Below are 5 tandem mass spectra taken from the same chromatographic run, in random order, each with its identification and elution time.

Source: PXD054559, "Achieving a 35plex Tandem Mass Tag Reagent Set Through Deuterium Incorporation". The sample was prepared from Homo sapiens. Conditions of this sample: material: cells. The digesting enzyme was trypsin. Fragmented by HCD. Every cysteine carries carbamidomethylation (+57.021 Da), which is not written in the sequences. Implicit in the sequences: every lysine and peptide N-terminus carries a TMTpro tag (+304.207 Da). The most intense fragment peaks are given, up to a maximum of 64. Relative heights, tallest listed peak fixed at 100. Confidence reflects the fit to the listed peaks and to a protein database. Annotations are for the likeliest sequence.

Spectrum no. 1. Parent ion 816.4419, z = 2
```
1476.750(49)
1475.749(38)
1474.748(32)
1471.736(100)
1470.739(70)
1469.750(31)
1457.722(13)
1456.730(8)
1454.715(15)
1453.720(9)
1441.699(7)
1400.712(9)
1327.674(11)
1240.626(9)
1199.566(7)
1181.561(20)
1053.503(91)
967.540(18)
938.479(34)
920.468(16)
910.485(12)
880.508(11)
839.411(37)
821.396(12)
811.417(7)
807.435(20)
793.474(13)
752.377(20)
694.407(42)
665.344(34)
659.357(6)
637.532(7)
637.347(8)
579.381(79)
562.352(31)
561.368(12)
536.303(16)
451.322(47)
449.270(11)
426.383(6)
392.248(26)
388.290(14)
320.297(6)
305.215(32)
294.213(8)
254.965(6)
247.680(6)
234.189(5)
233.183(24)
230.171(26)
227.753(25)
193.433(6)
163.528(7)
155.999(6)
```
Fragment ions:
451.322 y1+ +K
579.381 y2+ +Q
694.407 y3+ +D
793.474 y4+ +V
880.508 y5+ +S
967.540 y6+ +S
1240.626 y9+ +GSE
392.248 b1+ +S
449.270 b2+ +G
536.303 b3+ +S
665.344 b4+ +E
752.377 b5+ +S
839.411 b6+ +S
938.479 b7+ +V
1053.503 b8+ +D
1181.561 b9+ +Q
561.368 y2-H2O+
562.352 y2-NH3+
821.396 b6-H2O+
920.468 b7-H2O+
637.347 a4+
811.417 a6+
910.485 a7+
807.435 precursor-H2O++
305.215 intact tag
Suggested sequence: SGSESSVDQK, confident
RT (min): 12.3

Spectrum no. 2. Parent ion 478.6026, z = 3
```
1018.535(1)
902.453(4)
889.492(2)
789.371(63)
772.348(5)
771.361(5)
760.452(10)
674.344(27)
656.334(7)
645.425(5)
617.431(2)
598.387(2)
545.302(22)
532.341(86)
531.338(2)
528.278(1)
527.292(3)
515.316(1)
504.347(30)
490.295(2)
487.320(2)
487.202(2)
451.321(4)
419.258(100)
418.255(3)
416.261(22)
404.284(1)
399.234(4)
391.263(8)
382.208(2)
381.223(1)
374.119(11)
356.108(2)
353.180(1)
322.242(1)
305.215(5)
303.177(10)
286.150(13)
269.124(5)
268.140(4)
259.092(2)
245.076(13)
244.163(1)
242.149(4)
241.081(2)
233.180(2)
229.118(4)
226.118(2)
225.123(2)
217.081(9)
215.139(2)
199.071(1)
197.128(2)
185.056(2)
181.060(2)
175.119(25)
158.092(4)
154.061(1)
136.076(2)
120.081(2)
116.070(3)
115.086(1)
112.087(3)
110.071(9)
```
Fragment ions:
175.119 y1+ +R
303.177 y2+ +Q
416.261 y3+ +L
545.302 y4+ +E
674.344 y5+ +E
789.371 y6+ +D
902.453 y7+ +L
419.258 b1+ +N
532.341 b2+ +L
645.425 b3+ +L
760.452 b4+ +D
889.492 b5+ +E
1018.535 b6+ +E
158.092 y1-NH3+
286.150 y2-NH3+
399.234 y3-NH3+
527.292 y4-H2O+
528.278 y4-NH3+
656.334 y5-H2O+
771.361 y6-H2O+
772.348 y6-NH3+
515.316 b2-NH3+
391.263 a1+
504.347 a2+
617.431 a3+
217.081 internal DE-CO
229.118 internal LD
241.081 internal EE-H2O
242.149 internal LQ
245.076 internal DE
259.092 internal EE
356.108 internal DEE-H2O
374.119 internal DEE
487.202 internal LDEE
112.087 R-NH3 immonium
305.215 intact tag
Suggested sequence: NLLDEELQR, confident
RT (min): 46.5

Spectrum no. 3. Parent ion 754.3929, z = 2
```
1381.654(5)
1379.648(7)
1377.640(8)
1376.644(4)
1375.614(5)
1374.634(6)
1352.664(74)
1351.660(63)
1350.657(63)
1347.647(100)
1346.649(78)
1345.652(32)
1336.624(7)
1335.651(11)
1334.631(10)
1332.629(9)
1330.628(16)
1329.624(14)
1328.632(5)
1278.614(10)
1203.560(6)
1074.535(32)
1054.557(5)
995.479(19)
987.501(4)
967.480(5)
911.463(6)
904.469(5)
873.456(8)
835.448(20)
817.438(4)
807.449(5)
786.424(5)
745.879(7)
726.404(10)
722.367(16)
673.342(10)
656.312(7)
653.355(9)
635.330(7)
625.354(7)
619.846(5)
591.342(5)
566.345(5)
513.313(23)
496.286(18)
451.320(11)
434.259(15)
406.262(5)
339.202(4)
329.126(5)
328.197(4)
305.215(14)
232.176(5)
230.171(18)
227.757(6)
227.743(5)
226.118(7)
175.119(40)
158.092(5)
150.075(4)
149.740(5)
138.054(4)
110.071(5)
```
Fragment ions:
175.119 y1+ +R
513.313 y5+
673.342 y6+ +C
786.424 y7+ +L
873.456 y8+ +S
987.501 y9+ +N
1074.535 y10+ +S
434.259 b1+ +E
635.330 b3+ +SN
722.367 b4+ +S
835.448 b5+ +L
995.479 b6+ +C
158.092 y1-NH3+
328.197 y3-NH3+
496.286 y5-NH3+
656.312 y6-NH3+
817.438 b5-H2O+
1203.560 b9-NH3+
406.262 a1+
807.449 a5+
967.480 a6+
745.879 precursor-NH3++
226.118 internal PAG
329.126 internal CPA
339.202 internal PAGI
305.215 intact tag
Suggested sequence: ESNSLCPAGIR, fairly confident
RT (min): 23.3

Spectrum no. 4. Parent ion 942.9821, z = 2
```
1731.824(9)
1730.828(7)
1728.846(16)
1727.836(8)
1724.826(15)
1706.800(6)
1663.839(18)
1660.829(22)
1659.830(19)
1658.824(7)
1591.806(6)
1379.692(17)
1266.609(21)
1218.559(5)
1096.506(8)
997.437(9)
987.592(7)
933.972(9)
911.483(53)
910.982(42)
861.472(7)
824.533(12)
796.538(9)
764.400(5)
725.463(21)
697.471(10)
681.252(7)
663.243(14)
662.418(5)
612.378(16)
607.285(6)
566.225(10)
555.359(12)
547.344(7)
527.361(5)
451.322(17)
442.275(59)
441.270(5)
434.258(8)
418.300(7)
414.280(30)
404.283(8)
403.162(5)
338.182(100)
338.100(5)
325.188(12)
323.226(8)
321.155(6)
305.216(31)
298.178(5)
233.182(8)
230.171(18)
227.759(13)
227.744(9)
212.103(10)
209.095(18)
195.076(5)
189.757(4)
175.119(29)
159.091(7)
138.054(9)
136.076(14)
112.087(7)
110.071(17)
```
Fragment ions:
175.119 y1+ +R
338.182 y2+ +Y
607.285 y5+ +GPD
442.275 b1+ +H
555.359 b2+ +I
612.378 b3+ +G
725.463 b4+ +L
824.533 b5+ +V
987.592 b6+ +Y
321.155 y2-NH3+
997.437 y9-CH4SO+
1096.506 y10-CH4SO+
1266.609 y12-CH4SO+
1379.692 y13-CH4SO+
414.280 a1+
527.361 a2+
697.471 a4+
796.538 a5+
910.982 precursor-CH4SO++
933.972 precursor-H2O++
110.071 H immonium
112.087 R-NH3 immonium
136.076 Y immonium
305.216 intact tag
911.483 precursor-CH4SO++ M+1
Suggested sequence: HIGLVYSGM(ox)GPDYR, confident
RT (min): 46.2

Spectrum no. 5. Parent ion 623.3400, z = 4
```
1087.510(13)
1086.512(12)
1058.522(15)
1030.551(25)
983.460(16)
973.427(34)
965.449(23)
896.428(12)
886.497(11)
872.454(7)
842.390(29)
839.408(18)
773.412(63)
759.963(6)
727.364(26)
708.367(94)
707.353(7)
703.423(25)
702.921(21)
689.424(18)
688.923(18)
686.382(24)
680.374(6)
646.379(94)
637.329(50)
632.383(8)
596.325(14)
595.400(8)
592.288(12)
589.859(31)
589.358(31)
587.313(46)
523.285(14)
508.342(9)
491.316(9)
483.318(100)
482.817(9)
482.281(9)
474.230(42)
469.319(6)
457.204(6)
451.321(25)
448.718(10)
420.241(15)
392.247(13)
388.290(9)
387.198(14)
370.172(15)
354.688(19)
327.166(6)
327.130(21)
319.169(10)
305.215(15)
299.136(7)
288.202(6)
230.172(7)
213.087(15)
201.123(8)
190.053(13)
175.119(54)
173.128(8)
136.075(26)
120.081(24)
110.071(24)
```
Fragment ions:
175.119 y1+ +R
288.202 y2+ +I
482.281 y4+ +GH
596.325 y5+ +N
727.364 y6+ +M
842.390 y7+ +D
973.427 y8+ +M
1086.512 y9+ +L
420.241 b1+ +D
483.318 b3++ +IK
589.358 b5++ +PD
646.379 b6++ +N
702.921 b7++ +I
392.247 a1+
327.130 internal PDN
110.071 H immonium
305.215 intact tag
589.859 b5++ M+1
703.423 b7++ M+1
1087.510 y9+ M+1
Suggested sequence: DIKPDNILMDMNGHIR, confident
RT (min): 65.6